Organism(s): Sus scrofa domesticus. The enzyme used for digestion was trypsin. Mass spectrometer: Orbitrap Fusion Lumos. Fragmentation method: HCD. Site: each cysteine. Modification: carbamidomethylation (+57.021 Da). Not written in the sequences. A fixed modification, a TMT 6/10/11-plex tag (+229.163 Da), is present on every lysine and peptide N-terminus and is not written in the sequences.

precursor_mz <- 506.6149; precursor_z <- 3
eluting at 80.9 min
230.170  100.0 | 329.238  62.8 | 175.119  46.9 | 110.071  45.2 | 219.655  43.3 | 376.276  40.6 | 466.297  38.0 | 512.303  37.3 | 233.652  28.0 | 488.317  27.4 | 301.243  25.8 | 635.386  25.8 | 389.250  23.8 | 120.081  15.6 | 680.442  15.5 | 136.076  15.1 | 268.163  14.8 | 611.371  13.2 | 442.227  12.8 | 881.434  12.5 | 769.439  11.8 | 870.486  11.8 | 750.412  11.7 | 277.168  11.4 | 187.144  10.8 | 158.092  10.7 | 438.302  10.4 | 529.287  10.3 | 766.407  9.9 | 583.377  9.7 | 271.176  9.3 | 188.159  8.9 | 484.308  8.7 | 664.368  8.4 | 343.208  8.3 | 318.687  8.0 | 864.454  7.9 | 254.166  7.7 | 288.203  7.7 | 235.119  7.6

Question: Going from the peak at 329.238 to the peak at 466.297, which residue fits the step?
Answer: Observed difference: 137.059. Matching residue: histidine (H). Residue mass: 137.059.

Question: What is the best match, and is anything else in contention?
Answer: VHSTNDFVTLR, very high

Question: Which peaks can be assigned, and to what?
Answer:
110.071	Imm-H
120.081	Imm-F
158.092	y1-NH3
175.119	y1
230.170	cleaved tag
233.652	b2^2
268.163	b3-H2O^2
271.176	y2-NH3
277.168	b3^2
288.203	y2
301.243	a1
318.687	b4-H2O^2
329.238	b1
389.250	y3
438.302	a2
442.227	b6^2
466.297	b2
488.317	y4
635.386	y5
750.412	y6
864.454	y7

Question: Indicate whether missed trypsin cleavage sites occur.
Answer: Missed sites: 0.

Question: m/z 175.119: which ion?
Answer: The identity of the m/z 175.119 peak is y1: the last residue (R), charge 1+.

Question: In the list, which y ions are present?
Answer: y1, y2, y3, y4, y5, y6 and y7.